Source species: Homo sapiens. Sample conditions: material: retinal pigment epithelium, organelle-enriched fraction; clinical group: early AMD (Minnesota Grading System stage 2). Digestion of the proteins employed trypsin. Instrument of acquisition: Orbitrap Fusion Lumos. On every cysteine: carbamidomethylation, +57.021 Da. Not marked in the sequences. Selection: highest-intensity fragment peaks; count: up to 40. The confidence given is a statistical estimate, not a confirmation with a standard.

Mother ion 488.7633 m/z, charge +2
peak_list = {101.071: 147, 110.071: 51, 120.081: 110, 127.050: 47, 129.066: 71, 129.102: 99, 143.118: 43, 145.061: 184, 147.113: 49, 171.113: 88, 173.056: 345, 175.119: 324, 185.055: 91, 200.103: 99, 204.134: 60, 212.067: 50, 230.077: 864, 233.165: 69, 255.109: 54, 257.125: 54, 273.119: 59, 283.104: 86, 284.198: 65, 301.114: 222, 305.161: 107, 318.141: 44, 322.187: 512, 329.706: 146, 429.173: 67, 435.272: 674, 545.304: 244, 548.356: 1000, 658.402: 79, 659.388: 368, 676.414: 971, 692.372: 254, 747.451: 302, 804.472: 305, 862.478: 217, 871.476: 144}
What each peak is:
* 101.071 = Q immonium
* 120.081 = F immonium
* 129.066 = GA internal
* 145.061 = a2
* 173.056 = b2
* 175.119 = y1
* 200.103 = AQ internal
* 212.067 = b3-18
* 230.077 = b3
* 257.125 = GAQ internal
* 273.119 = a4
* 283.104 = b4-18
* 301.114 = b4
* 305.161 = y2-17
* 322.187 = y2
* 429.173 = b5
* 435.272 = y3
* 548.356 = y4
* 659.388 = y5-17
* 676.414 = y5
* 747.451 = y6
* 804.472 = y7
Leading candidate: DGGAQLLFR [99%]
Molecular formula: C43H69N13O13; Calculated mass: 975.5138 Da; Precursor mass error: -1.8 ppm; Share of listed intensity explained: 79%; Bond coverage: 7 of 8; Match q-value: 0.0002; Taxon: Homo sapiens; Measured neutral mass: 975.512 Da; Order not shown by the fragments: D1-G2